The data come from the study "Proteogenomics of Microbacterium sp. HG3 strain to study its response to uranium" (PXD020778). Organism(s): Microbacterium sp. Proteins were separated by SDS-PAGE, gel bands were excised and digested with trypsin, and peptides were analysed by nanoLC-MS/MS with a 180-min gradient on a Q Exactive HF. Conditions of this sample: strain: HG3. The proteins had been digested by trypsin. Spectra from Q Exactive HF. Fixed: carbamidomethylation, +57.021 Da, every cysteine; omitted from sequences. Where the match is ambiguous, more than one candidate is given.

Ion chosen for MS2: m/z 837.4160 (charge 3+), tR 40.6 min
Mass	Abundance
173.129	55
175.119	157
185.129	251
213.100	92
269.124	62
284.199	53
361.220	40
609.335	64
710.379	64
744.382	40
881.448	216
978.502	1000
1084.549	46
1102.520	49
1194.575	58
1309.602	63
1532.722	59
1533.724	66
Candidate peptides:
#1 AIVEGHHGSITVDSEPGNTTFSVR: fairly high, 90%
PTMs: none | Formula: C107H168N32O38 | Theoretical neutral mass: 2509.2197 Da | Mass error: +2.6 ppm | Explained intensity: 92% | Bond coverage: 11 of 23 | Measured neutral mass: 2509.226 Da
Ions assigned: 175.119 = y1 | 361.220 = y3 | 609.335 = y5 | 710.379 = y6 | 881.448 = y8 | 978.502 = y9 | 1194.575 = y11 | 1309.602 = y12 | 185.129 = b2 | 284.199 = b3 | 744.382 = b7 | 1532.722 = b15 | 1084.549 = b11-H2O | 269.124 = PGN internal | 1533.724 = b15 M+1